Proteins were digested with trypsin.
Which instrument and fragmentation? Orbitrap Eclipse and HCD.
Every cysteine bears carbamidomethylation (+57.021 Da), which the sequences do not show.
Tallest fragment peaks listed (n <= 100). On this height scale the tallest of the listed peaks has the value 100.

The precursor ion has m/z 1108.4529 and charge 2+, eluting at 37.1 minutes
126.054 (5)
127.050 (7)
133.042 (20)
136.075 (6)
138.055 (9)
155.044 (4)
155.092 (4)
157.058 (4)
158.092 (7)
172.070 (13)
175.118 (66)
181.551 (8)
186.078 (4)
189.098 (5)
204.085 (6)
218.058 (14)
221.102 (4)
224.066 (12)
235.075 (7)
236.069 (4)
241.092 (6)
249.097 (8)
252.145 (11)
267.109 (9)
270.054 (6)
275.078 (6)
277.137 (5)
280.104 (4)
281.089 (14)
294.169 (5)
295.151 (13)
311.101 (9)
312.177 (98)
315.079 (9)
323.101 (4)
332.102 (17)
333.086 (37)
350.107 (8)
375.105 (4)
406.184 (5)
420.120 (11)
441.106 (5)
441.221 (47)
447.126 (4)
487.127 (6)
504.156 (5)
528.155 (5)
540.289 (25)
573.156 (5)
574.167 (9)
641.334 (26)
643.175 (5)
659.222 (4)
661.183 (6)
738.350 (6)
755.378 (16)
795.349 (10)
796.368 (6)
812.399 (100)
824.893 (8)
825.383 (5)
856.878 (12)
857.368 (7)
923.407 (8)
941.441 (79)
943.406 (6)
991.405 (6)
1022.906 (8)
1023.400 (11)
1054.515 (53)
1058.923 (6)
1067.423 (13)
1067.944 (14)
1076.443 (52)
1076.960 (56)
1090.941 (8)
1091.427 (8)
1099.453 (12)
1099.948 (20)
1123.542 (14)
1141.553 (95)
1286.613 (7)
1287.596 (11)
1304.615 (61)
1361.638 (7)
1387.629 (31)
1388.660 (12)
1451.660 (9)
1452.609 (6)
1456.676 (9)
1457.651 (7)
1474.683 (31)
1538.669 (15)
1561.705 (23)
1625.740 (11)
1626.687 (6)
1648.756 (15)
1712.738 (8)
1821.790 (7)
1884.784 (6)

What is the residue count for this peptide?
20 residues in total.

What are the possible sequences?
- GNCGDSSSM(ox)YSLEGNTVEHR [0.99]

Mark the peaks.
{"y1 +R": 175.12, "y2 +H": 312.18, "y3 +E": 441.22, "y4 +V": 540.29, "y5 +T": 641.33, "y6 +N": 755.38, "y7 +G": 812.40, "y8 +E": 941.44, "y9 +L": 1054.52, "y10 +S": 1141.55, "y11 +Y": 1304.62, "y12 +M(ox)": 1451.66, "y13 +S": 1538.67, "y14 +S": 1625.74, "y15 +S": 1712.74, "y15++": 856.88, "y17 +GD": 1884.78, "y18++ +C": 1022.91, "b2 +GN": 172.07, "b3 +C": 332.10, "b5 +GD": 504.16, "y1-NH3": 158.09, "y2-NH3": 295.15, "y6-NH3": 738.35, "y10-H2O": 1123.54, "y11-H2O": 1286.61, "y11-NH3": 1287.60, "y13-CH4SO": 1474.68, "y15-CH4SO": 1648.76, "b2-NH3": 155.04, "b3-NH3": 315.08, "b5-NH3": 487.13, "b7-NH3": 661.18, "p-CH4SO++": 1076.44, "p-H2O++": 1099.45, "p-NH3++": 1099.95, "int CG": 218.06, "int SM(ox)": 235.08, "int EH-H2O": 249.10, "int EH": 267.11, "int NC": 275.08, "int CGD": 333.09, "int CGDS": 420.12, "int NCGD": 447.13, "imm. C(cam)": 133.04, "imm. Y": 136.08, "y18++ 13C": 1023.40}

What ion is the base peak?
The ion observed at m/z 812.399 is y7. It represents the last 7 residues (GNTVEHR), charge 1+.

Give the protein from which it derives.
Mucin-5AC (MUC5AC, P98088), residues 5559 to 5578.

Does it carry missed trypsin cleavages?
No missed cleavages.

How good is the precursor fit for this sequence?
That is an error of +0.3 ppm, since the calculated m/z is 1108.4526.